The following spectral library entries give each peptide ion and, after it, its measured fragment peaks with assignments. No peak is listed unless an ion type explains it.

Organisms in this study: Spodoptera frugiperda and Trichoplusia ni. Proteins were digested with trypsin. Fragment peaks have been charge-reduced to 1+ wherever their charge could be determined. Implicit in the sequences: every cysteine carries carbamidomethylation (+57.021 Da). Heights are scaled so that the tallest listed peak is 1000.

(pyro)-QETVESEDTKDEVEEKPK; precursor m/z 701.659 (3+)
129.102 <976> "y1-H2O"
130.086 <63> "y1-NH3"
147.113 <186> "y1"
173.129 <502> "int(TV-CO)"
189.087 <86> "int(ES-CO)"
199.071 <69> "int(ES-H2O)"
201.123 <202> "int(TV)"
213.087 <70> "a2"
217.082 <134> "int(ES)"
226.155 <281> "y2-H2O"
229.118 <140> "int(VE)"
230.150 <92> "int(TK)"
241.082 <120> "b2"
244.166 <1000> "y2"
245.077 <68> "int(ED)"
314.134 <87> "a3"
324.119 <213> "b3-H2O"
332.109 <60> "int(SED)"
342.129 <547> "b3"
372.261 <171> "y3"
413.203 <225> "a4"
423.187 <187> "b4-H2O"
433.157 <52> "int(SEDT)"
441.197 <151> "b4"
501.303 <133> "y4"
630.347 <174> "y5"
729.414 <76> "y6"
758.362 <50> "y13-H2O²⁺"
973.485 <330> "y8"
1101.582 <157> "y9"
1202.627 <328> "y10"
1317.656 <147> "y11"
1428.686 <77> "y12-H2O"
1446.696 <74> "y12"
1516.706 <74> "y13-NH3"
1533.727 <570> "y13"
1644.759 <421> "y14-H2O"
1662.770 <564> "y14"
1761.845 <104> "y15"
ID confidence: 0.99

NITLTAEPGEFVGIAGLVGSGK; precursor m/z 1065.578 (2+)
120.081 <252> "imm F"
129.102 <163> "y1-H2O"
147.113 <134> "y1"
187.144 <104> "int(IT-CO)"
197.128 <167> "int(IT-H2O)"
200.139 <570> "a2"
204.134 <91> "y2"
211.108 <316> "b2-NH3"
215.139 <305> "int(IT)"
228.134 <632> "b2"
284.124 <192> "int(EPG)"
291.165 <120> "y3"
298.173 <247> "int(TLT-H2O)"
311.171 <835> "b3-H2O"
312.158 <123> "b3-NH3"
316.187 <103> "int(TLT)"
329.181 <382> "b3"
348.188 <421> "y4"
424.253 <257> "b4-H2O"
431.191 <178> "int(PGEF)"
447.258 <224> "y5"
530.262 <164> "int(PGEFV)"
587.279 <107> "int(PGEFVG)"
596.340 <170> "b6-H2O"
617.362 <338> "y7"
688.400 <438> "y8"
725.380 <124> "b7-H2O"
743.396 <100> "b7"
858.504 <469> "y10"
957.577 <98> "y11"
1104.639 <121> "y12"
1387.758 <1000> "y15"
1516.787 <118> "y16"
1587.826 <105> "y17"
ID confidence: 0.99

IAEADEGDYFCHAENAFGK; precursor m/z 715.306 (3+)
110.072 <263> "imm H"
120.081 <412> "imm F"
129.102 <398> "y1-H2O"
130.086 <195> "y1-NH3"
136.076 <385> "imm Y"
147.113 <295> "y1"
157.134 <970> "a2"
173.092 <276> "int(AE-CO)"
183.076 <98> "int(AE-H2O)"
185.129 <1000> "b2"
186.124 <113> "y2-H2O"
187.072 <181> "int(AD)"
187.108 <130> "y2-NH3"
201.087 <389> "int(AE)"
204.134 <574> "y2"
217.082 <244> "int(DE-CO)"
245.077 <312> "int(DE)"
272.123 <103> "int(AEA)"
298.103 <173> "int(EAD-H2O)"
302.097 <107> "int(DEG)"
314.168 <185> "b3"
316.113 <93> "int(EAD)"
351.203 <305> "y3"
422.240 <103> "y4"
536.283 <115> "y5"
736.362 <245> "y7"
873.421 <158> "y8"
1033.450 <316> "y9"
1180.516 <287> "y10"
1343.586 <251> "y11"
1515.627 <201> "y13"
1626.653 <141> "y14-H2O"
1644.669 <118> "y14"
1759.697 <103> "y15"
ID confidence: 0.99

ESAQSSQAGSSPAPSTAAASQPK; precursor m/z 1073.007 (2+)
129.102 <65> "y1-H2O"
147.113 <61> "y1"
198.087 <116> "int(QS-H2O)"
199.071 <131> "b2-H2O"
200.103 <257> "int(AQ)"
216.098 <194> "int(QS)"
217.082 <82> "b2"
226.155 <100> "y2-H2O"
244.165 <553> "y2"
269.124 <79> "int(SAQ-H2O)"
270.108 <184> "b3-H2O"
285.119 <86> "int(QSS-H2O)"
287.135 <333> "int(SAQ)"
303.130 <68> "int(QSS)"
354.214 <69> "y3-H2O"
355.196 <107> "y3-NH3"
372.224 <60> "y3"
374.165 <122> "int(SAQS)"
398.166 <287> "b4-H2O"
416.178 <122> "b4"
428.213 <89> "int(PSTAA)"
431.189 <64> "int(QSSQ)"
459.256 <218> "y4"
485.198 <339> "b5-H2O"
499.252 <120> "int(PSTAAA)"
503.210 <98> "b5"
530.294 <245> "y5"
572.233 <114> "b6-H2O"
601.331 <242> "y6"
672.370 <137> "y7"
700.285 <89> "b7-H2O"
718.297 <65> "b7"
789.336 <79> "b8"
939.486 <80> "y10-H2O"
957.499 <962> "y10"
1028.536 <108> "y11"
1125.589 <1000> "y12"
1212.620 <363> "y13"
1299.652 <163> "y14"
1338.656 <56> "y15-H2O"
1356.674 <544> "y15"
1427.711 <336> "y16"
1538.747 <60> "y17-NH3"
1642.808 <85> "y18"
1729.833 <65> "y19"
ID confidence: 0.99